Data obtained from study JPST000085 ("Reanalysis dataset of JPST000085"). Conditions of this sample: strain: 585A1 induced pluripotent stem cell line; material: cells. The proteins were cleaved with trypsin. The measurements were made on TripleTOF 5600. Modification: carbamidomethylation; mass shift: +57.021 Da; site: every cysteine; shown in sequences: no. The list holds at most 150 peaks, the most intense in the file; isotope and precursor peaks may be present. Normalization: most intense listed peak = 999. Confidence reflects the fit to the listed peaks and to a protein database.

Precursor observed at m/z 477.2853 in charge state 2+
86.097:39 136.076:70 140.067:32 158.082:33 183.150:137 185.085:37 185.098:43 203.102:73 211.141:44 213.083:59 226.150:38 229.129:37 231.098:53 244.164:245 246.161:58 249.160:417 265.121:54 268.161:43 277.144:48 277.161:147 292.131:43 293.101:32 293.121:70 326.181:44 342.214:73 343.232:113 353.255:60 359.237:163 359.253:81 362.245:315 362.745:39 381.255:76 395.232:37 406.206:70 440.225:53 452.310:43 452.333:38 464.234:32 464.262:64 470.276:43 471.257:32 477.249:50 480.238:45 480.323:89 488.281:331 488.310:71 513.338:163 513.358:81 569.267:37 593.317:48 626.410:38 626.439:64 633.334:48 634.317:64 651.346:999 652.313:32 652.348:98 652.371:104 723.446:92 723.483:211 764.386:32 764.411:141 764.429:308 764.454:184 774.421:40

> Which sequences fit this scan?
ETPIGLVPK (95%)

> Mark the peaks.
y2 at 244.164, y3 at 343.232, y5 at 513.338, y7 at 723.483, y7^2+ at 362.245, b2 at 231.098, b2-H2O at 213.083, b5-H2O at 480.238, a2 at 203.102, immonium L/I at 86.097, y7^2+ isotope at 362.745